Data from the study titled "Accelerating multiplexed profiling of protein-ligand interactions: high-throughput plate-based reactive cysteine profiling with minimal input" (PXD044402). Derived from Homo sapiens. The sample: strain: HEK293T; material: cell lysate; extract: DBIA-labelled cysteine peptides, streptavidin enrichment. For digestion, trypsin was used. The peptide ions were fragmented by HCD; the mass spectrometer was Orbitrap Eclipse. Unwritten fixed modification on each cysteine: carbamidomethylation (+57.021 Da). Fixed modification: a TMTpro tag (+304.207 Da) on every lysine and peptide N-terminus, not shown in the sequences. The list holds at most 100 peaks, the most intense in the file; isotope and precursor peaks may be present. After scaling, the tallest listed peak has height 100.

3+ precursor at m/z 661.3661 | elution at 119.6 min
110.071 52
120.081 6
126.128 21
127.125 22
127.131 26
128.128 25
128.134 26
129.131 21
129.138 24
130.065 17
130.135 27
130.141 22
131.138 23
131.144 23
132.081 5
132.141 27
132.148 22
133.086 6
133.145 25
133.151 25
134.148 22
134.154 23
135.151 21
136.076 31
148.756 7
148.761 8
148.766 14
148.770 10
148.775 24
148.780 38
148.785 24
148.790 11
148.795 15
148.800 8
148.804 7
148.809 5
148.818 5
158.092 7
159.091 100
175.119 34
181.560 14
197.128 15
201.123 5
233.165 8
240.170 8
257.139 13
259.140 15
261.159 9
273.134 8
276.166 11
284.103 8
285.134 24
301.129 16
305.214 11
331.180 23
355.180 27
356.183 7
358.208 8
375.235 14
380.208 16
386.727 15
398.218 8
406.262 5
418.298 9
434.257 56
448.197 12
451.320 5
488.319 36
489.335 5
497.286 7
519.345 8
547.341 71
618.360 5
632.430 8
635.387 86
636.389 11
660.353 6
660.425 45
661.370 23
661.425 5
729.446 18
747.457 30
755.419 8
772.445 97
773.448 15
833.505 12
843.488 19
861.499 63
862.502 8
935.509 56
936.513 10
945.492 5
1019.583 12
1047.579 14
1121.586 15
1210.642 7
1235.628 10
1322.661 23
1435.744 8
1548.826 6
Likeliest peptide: ELLSNWYHFLVTR
ID confidence: firm
Mods: only the fixed ones | Backbone bonds with an ion: 12 of 12 | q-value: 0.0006 | From protein: Nuclear pore complex protein Nup85 (NUP85, Q9BW27) | Position in protein: 299-311 | Organism: Homo sapiens | Order taken from the database: none
Peak identities: [(175.119, "y1"), (276.166, "y2"), (375.235, "y3"), (488.319, "y4"), (635.387, "y5"), (772.445, "y6"), (386.727, "y6^2"), (935.509, "y7"), (1121.586, "y8"), (1235.628, "y9"), (1322.661, "y10"), (1435.744, "y11"), (1548.826, "y12"), (434.257, "b1"), (547.341, "b2"), (747.457, "b4"), (861.499, "b5"), (1047.579, "b6"), (1210.642, "b7"), (158.092, "y1-NH3"), (259.140, "y2-NH3"), (358.208, "y3-NH3"), (618.360, "y5-NH3"), (755.419, "y6-NH3"), (729.446, "b4-H2O"), (843.488, "b5-H2O"), (406.262, "a1"), (519.345, "a2"), (632.430, "a3"), (833.505, "a5"), (1019.583, "a6"), (201.123, "internal LS"), (233.165, "internal FL-CO"), (257.139, "internal HF-CO"), (261.159, "internal FL"), (273.134, "internal NW-CO"), (285.134, "internal HF"), (301.129, "internal NW"), (398.218, "internal HFL"), (448.197, "internal YHF"), (497.286, "internal HFLV"), (110.071, "imm H"), (120.081, "imm F"), (136.076, "imm Y"), (159.091, "imm W"), (305.214, "tag ion"), (126.128, "reporter"), (127.125, "reporter"), (127.131, "reporter"), (128.128, "reporter"), (128.134, "reporter"), (129.131, "reporter"), (129.138, "reporter"), (130.135, "reporter"), (130.141, "reporter"), (131.138, "reporter"), (131.144, "reporter"), (132.141, "reporter"), (132.148, "reporter"), (133.145, "reporter"), (133.151, "reporter"), (134.148, "reporter"), (134.154, "reporter"), (135.151, "reporter"), (636.389, "y5 iso1"), (773.448, "y6 iso1"), (862.502, "b5 iso1"), (936.513, "y7 iso1")]